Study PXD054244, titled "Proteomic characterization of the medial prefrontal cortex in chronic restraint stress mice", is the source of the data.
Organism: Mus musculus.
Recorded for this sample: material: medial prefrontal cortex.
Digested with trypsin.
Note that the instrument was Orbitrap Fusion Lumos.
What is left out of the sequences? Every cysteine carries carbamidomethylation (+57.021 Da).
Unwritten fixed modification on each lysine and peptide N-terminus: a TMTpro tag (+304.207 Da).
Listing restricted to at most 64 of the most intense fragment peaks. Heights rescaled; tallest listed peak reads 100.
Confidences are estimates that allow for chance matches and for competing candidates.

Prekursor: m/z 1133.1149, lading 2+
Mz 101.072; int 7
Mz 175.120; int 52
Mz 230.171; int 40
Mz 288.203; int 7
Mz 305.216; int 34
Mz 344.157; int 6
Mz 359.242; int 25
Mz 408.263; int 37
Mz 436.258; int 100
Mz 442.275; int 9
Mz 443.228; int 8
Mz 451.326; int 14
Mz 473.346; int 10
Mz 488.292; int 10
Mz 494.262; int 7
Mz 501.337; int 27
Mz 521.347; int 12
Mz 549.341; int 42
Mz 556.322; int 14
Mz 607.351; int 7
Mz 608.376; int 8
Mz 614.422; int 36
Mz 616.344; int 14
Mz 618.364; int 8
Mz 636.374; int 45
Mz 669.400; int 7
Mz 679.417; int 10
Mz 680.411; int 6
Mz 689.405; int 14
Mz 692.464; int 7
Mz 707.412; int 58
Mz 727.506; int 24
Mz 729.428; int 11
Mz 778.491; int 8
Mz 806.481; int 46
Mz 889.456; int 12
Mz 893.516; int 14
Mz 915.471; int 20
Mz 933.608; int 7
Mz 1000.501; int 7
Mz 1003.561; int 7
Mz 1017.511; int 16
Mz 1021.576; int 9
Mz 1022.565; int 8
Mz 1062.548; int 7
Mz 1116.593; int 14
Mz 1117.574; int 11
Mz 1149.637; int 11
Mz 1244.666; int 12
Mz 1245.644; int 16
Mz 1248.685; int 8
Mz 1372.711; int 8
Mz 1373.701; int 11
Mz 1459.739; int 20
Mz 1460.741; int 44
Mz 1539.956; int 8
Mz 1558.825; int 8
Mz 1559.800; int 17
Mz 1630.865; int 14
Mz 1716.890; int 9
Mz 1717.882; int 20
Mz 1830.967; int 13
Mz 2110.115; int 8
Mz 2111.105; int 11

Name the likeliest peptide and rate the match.
MLSAVSQQVQCIQEALR, probability 99%

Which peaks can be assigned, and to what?
175.120 y1
288.203 y2
359.242 y3
488.292 y4
616.344 y5
729.428 y6
889.456 y7
1017.511 y8
1116.593 y9
1244.666 y10
1372.711 y11
1459.739 y12
1558.825 y13
1716.890 y15
915.471 y16^2+
436.258 b1
549.341 b2
636.374 b3
707.412 b4
806.481 b5
893.516 b6
1021.576 b7
1149.637 b8
1248.685 b9
1000.501 y8-NH3
618.364 b3-H2O
689.405 b4-H2O
1003.561 b7-H2O
408.263 a1
521.347 a2
608.376 a3
679.417 a4
778.491 a5
344.157 internal-SQQ
443.228 internal-VSQQ
101.072 Q immonium
305.216 cleaved tag

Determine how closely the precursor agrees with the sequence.
Calculated m/z 1133.1044 implies an error of +9.3 ppm.